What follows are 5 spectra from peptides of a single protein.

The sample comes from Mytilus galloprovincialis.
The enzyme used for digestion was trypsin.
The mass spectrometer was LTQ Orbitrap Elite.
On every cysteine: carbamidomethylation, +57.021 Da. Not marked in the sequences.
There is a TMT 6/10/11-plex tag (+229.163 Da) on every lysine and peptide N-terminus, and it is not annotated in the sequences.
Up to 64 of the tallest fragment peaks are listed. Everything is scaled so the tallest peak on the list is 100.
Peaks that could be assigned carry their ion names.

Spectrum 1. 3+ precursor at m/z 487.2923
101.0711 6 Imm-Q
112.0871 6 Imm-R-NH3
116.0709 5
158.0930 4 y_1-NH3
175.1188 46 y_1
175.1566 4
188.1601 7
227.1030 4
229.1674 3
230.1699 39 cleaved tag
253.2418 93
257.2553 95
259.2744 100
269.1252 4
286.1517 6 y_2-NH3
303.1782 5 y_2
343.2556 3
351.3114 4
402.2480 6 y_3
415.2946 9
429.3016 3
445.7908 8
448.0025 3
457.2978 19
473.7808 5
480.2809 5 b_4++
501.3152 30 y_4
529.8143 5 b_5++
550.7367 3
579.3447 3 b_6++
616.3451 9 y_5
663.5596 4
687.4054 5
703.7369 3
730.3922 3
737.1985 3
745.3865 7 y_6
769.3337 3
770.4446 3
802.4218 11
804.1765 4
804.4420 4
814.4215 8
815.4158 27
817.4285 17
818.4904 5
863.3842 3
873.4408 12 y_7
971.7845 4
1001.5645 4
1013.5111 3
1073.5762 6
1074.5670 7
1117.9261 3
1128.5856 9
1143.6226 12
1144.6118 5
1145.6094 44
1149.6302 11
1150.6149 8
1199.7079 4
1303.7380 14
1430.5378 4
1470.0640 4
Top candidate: KQEDVVQR
Conf.: 99%
Not ruled out: n/a

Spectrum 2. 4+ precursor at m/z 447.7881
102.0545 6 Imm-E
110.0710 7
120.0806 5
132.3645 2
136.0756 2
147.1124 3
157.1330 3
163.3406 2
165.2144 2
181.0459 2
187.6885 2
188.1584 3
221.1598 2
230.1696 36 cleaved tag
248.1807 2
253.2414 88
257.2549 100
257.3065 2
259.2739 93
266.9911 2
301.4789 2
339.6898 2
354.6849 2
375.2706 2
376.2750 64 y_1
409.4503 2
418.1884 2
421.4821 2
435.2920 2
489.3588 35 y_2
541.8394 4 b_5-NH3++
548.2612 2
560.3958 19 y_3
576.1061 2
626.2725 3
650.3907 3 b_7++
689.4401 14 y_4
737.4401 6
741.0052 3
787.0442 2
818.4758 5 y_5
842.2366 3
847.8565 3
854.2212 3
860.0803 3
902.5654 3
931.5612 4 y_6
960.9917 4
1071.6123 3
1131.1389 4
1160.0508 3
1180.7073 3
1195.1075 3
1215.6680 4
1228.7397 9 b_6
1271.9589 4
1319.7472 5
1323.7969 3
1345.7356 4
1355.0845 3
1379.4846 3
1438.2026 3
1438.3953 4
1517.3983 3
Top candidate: KNRLEEALK
Conf.: 99%
Not ruled out: n/a

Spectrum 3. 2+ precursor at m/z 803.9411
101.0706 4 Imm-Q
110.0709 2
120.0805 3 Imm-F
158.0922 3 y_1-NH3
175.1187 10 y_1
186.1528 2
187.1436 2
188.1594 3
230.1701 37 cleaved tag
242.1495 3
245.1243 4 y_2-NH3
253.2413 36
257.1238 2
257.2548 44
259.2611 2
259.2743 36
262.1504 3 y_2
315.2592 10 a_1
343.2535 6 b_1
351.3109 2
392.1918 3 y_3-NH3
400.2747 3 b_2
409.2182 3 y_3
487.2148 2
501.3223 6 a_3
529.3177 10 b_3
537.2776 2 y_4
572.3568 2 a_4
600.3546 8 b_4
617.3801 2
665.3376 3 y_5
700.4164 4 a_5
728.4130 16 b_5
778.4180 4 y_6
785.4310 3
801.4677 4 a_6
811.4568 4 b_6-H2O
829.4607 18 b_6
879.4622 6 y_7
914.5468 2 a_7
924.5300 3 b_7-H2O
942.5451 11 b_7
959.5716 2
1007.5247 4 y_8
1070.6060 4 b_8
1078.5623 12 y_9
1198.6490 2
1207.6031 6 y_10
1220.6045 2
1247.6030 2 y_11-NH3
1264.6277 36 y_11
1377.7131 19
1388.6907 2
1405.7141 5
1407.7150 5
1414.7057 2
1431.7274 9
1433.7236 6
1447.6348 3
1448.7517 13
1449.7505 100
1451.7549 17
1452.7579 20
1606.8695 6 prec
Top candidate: LGEAQTLQQFSR
Conf.: 99%
Not ruled out: n/a

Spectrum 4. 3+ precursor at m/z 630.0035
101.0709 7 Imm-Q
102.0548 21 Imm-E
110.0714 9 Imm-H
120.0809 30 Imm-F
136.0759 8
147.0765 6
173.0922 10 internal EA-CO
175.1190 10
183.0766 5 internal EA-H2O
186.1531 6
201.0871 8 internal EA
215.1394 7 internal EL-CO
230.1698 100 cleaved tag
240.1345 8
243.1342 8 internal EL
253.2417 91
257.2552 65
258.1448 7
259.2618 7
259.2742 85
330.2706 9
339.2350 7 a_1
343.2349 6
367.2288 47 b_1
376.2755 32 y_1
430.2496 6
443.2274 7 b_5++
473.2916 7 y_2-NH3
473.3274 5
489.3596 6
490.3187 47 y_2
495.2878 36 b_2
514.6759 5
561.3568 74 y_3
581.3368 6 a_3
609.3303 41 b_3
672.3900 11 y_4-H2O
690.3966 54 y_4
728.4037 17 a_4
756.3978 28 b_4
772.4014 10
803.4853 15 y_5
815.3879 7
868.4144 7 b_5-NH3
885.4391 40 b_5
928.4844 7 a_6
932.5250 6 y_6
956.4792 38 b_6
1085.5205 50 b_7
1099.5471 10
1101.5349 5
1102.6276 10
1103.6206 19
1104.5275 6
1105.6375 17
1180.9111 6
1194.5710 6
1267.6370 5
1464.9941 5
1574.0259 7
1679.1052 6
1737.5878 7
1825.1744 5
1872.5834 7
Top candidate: HQNFEAELEANK
Conf.: 99%
Not ruled out: n/a

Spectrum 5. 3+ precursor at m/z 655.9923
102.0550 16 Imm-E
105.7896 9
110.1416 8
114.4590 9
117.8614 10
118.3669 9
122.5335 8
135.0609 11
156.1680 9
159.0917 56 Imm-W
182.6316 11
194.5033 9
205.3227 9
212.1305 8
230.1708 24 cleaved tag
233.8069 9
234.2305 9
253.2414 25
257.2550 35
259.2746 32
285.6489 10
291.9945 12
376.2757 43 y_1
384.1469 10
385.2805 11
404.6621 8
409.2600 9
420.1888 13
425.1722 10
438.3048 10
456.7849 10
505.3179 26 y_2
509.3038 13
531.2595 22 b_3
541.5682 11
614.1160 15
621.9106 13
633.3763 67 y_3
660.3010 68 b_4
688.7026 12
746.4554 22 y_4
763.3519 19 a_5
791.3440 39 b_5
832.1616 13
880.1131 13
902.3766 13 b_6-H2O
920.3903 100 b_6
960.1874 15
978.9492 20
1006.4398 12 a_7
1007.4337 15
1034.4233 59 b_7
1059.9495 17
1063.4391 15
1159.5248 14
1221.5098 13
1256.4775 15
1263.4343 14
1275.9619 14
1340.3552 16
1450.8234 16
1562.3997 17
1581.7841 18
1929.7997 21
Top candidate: DADEMENWLQEK
Conf.: 99%
Not ruled out: n/a

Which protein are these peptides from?
Spectrin alpha (MGAL_10B045158, A0A8B6D810).